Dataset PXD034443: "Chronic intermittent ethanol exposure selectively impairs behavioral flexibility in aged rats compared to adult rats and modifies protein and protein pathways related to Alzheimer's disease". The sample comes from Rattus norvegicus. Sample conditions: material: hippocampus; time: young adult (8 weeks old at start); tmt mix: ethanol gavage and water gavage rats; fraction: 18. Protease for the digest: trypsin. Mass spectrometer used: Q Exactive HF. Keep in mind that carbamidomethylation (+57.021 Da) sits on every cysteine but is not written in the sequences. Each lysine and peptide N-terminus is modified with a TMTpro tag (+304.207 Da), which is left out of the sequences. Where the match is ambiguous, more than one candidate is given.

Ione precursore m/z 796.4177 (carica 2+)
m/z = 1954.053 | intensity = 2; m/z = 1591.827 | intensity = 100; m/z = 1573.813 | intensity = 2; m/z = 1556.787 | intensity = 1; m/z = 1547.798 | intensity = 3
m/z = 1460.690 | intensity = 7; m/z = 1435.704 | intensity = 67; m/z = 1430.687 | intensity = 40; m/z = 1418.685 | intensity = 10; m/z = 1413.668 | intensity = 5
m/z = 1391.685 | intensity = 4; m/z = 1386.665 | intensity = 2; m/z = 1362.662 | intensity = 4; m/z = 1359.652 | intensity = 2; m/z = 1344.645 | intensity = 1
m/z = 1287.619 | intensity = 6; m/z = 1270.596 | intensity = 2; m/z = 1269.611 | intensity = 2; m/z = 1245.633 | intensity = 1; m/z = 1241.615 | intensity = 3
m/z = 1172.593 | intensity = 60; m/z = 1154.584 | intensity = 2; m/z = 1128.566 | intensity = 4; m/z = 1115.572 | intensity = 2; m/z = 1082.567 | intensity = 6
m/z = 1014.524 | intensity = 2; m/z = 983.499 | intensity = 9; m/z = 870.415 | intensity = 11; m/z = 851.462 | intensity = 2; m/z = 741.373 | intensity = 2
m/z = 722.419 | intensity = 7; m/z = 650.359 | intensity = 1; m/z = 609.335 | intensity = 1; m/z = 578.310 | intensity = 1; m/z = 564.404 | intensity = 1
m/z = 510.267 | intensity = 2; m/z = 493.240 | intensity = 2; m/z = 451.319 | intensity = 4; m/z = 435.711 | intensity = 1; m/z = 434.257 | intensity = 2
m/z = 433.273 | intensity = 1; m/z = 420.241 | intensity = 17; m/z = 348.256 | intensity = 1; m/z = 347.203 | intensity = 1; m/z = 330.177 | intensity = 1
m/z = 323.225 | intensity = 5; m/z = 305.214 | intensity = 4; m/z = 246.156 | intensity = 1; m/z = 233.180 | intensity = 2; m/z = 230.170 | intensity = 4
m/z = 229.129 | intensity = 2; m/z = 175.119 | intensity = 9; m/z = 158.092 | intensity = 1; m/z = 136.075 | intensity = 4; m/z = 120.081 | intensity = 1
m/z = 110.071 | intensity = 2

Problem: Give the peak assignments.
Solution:
175.119: y1 +R
246.156: y2 +A
347.203: y3 +T
510.267: y4 +Y
609.335: y5 +V
722.419: y6 +L
851.462: y7 +E
1014.524: y8 +Y
1115.572: y9 +T
1172.593: y10 +G
420.241: b1 +N(deam)
578.310: b3 +GT
741.373: b4 +Y
870.415: b5 +E
983.499: b6 +L
1082.567: b7 +V
1245.633: b8 +Y
158.092: y1-NH3
229.129: y2-NH3
330.177: y3-NH3
493.240: y4-NH3
1154.584: y10-H2O
1591.827: prec
136.075: imm Y
305.214: whole tag

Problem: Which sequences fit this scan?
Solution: N(deam)GTYELVYTAR (prob. 0.99)

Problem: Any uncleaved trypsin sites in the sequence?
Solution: Count: 0.